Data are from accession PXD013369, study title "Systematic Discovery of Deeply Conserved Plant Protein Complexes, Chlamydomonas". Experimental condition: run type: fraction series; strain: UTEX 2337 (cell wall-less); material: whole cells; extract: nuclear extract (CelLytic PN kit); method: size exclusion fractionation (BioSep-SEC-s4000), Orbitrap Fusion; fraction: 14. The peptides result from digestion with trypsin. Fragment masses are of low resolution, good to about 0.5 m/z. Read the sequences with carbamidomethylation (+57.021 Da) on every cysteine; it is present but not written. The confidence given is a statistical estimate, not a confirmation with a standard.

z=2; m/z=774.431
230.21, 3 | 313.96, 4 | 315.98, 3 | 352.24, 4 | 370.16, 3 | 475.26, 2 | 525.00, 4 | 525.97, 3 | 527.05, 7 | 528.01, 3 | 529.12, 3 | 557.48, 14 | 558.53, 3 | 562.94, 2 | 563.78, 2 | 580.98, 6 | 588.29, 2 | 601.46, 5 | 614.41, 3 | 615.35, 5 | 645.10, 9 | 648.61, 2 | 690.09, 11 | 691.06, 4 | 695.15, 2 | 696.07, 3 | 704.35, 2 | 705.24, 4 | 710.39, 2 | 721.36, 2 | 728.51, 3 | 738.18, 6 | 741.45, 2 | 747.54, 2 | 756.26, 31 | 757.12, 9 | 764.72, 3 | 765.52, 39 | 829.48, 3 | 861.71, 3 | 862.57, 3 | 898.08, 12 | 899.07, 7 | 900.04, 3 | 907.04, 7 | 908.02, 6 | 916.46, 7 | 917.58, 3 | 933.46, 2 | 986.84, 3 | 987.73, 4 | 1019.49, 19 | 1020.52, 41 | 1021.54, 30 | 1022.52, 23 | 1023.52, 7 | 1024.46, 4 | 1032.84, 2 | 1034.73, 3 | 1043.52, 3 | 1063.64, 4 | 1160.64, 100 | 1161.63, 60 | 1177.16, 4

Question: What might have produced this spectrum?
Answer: GTTKPFSTLQAAVAR
P(correct): 0.99

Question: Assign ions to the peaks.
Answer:
- y7, 728.51
- y8 +T, 829.48
- y10 +FS, 1063.64
- y11 +P, 1160.64
- y12^2 +K, 645.10
- b9, 933.46
- b4-H2O, 370.16
- b6-H2O, 614.41
- b10-H2O, 1043.52
- p-H2O^2, 765.52
- y11 M+1, 1161.63

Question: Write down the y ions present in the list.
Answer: y7, y8, y10, y11 and y12.

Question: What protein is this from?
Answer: Dihydrolipoamide acetyltransferase component of pyruvate dehydrogenase complex (CHLRE_03g158900v5, A0A2K3DW88), residues 271 to 285.